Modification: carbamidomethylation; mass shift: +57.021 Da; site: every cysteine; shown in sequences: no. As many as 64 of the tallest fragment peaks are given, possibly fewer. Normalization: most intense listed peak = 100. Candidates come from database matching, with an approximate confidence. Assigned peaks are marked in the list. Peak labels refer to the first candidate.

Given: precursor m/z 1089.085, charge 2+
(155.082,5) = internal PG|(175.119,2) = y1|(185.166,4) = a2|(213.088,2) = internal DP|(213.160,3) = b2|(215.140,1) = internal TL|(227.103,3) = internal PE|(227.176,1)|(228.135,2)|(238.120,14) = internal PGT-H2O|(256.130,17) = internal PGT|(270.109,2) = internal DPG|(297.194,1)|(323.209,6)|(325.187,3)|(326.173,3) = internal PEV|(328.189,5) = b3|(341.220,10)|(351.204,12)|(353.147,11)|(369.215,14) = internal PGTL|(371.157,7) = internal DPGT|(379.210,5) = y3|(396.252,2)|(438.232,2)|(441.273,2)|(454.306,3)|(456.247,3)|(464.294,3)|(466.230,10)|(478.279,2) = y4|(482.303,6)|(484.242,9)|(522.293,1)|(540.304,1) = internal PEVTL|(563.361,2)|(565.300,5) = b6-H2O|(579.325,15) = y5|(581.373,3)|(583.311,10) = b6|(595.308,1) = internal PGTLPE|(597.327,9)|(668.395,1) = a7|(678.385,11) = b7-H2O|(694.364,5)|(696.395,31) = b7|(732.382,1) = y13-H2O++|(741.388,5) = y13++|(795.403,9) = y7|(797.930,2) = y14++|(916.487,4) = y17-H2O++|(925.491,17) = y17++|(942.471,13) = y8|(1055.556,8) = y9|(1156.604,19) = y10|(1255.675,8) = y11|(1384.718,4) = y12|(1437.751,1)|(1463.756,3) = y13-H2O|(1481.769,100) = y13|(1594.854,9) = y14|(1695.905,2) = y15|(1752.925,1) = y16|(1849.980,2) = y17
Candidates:
* LVDPGTLPEVTLFTDTVGFR (0.99)
Calculated mass: 2176.1416 Da; Share of listed intensity explained: 78%; Taxon: Homo sapiens

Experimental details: This one is from Homo sapiens. Method used for fragmentation: HCD.